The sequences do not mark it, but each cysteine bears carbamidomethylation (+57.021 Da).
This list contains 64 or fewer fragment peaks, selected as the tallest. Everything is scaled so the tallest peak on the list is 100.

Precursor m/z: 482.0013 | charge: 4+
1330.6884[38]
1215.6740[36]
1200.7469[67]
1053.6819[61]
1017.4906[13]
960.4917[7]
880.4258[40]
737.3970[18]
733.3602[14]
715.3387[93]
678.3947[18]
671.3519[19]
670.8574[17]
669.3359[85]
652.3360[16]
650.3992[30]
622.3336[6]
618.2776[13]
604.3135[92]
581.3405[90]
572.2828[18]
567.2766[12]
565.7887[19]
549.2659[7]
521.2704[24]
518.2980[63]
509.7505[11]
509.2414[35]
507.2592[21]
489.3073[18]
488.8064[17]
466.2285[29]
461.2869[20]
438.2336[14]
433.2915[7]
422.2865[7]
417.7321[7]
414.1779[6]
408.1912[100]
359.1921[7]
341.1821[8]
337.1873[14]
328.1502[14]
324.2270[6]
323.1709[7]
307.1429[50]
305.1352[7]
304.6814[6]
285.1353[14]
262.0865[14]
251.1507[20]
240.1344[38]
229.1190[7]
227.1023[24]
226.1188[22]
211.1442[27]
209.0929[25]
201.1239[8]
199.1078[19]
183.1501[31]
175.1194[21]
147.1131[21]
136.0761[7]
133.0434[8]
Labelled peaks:
m/z 147.1131: y1
m/z 307.1429: y2
m/z 408.1912: y3
m/z 507.2592: y4
m/z 604.3135: y5
m/z 733.3602: y6
m/z 880.4258: y7
m/z 1017.4906: y8
m/z 509.2414: y8^2
m/z 565.7887: y9^2
m/z 622.3336: y10^2
m/z 670.8574: y11^2
m/z 715.3387: y6-H2O
m/z 240.1344: b2-H2O
m/z 337.1873: b3-H2O
m/z 466.2285: b4-H2O
m/z 567.2766: b5-H2O
m/z 652.3360: b11-H2O^2
m/z 324.2270: int(PLL)
m/z 328.1502: int(PET)
m/z 414.1779: int(HFE)
m/z 461.2869: int(PLLH)
m/z 737.3970: int(PLLHFE)
m/z 133.0434: imm(C(cam))
Top candidate: EKPETPLLHFEPVTCK
Estimated confidence: 99%
Close rivals: none in contention
PTMs: only the fixed ones
Calculated mass: 1923.9764 Da
Explained intensity: 43%
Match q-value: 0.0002
Measured neutral mass: 1923.976 Da

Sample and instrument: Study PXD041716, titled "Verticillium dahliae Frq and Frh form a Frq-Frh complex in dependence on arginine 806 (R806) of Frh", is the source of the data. Organism: Verticillium dahliae JR2. Sample details: strain: JR2; material: mycelium; medium: simulated xylem medium; time: 2 days; extract: GFP pull-down eluate. The enzyme used for digestion was trypsin. What were the spectra measured on? Q Exactive HF. Peaks come from MaxQuant's processed lists, in which most multiply charged fragments are given as 1+.